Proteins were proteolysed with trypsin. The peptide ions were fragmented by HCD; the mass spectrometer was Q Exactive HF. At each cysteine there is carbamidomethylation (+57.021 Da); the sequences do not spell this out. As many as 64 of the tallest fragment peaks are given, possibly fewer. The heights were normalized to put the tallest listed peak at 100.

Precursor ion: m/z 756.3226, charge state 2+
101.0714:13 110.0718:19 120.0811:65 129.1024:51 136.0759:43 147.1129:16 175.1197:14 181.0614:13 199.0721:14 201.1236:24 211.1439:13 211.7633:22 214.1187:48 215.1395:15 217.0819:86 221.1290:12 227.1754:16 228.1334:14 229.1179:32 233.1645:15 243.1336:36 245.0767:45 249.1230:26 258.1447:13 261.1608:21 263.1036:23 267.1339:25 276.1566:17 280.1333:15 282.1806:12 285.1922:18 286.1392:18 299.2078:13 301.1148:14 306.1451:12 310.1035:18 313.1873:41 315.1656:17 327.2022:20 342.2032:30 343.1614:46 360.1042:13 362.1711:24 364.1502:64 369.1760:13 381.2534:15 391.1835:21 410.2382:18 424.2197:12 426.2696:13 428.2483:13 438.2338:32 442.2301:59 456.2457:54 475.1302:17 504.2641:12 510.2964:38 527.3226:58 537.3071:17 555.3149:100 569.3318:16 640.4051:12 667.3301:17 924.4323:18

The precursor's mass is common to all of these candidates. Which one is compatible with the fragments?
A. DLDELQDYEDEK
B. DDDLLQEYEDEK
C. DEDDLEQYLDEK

Which one? C, DEDDLEQYLDEK.

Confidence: high
Peaks accounted for: y1 = 147.11; y2 = 276.16; y3 = 391.18; y4 = 504.26; y5 = 667.33; y7 = 924.43; b2 = 245.08; b3 = 360.10; b4 = 475.13; y1-H2O = 129.10; y2-H2O = 258.14; a2 = 217.08; immonium Q = 101.07; immonium Y = 136.08